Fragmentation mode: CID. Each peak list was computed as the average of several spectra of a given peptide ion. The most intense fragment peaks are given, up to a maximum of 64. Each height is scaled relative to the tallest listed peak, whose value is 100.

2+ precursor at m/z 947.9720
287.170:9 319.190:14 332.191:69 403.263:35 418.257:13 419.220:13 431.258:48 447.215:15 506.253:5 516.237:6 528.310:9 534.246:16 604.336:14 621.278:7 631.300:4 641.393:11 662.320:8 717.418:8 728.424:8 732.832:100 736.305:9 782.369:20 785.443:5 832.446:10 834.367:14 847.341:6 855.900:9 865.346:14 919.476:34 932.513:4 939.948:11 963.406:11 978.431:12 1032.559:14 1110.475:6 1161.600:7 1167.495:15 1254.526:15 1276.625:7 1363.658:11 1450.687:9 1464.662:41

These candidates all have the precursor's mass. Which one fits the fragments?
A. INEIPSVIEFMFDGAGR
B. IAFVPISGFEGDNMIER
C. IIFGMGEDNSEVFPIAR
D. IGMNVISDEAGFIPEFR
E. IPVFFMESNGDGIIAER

B fits best.

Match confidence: 0.99
Matched peaks:
332.191 b(3)
403.263 a(4)
431.258 b(4)
528.310 b(5)
631.300 int(PISGFE)
641.393 b(6)
662.320 y(5)
728.424 b(7)
732.832 y(13)^2
782.369 y(14)^2
785.443 b(8)
834.367 y(7)
855.900 y(15)^2
932.513 b(9)
963.406 y(8)
1110.475 y(9)
1167.495 y(10)
1254.526 y(11)
1464.662 y(13)